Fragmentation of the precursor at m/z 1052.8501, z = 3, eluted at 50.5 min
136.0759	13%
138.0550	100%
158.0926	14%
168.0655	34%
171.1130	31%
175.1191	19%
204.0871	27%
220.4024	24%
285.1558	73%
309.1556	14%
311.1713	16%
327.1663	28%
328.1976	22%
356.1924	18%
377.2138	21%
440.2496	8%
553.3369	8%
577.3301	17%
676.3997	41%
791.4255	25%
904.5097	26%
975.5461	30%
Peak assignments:
  158.0926 y1-NH3
  171.1130 b2
  175.1191 y1
  285.1558 b3
  309.1556 internal PTQ-H2O
  327.1663 internal PTQ
  328.1976 a4
  356.1924 b4
  377.2138 y3
  440.2496 internal PTQL
  553.3369 internal PTQLL
  577.3301 y5
  676.3997 y6
  791.4255 y7
  904.5097 y8
  975.5461 y9
Proposed sequence: LGNAPTQLLVTHMDSEEC(+57.02)GQALDVTVTTR (0.90)
Formula: C131H218N38O48S2; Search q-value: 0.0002; Species: Equus caballus; Residues the ladder does not order: L1-G2, P5-Q20, T25-V26

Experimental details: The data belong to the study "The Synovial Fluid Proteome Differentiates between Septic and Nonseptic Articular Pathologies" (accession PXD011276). Material from Equus caballus was analysed. The digestion used trypsin. Mass spectrometer: Q Exactive.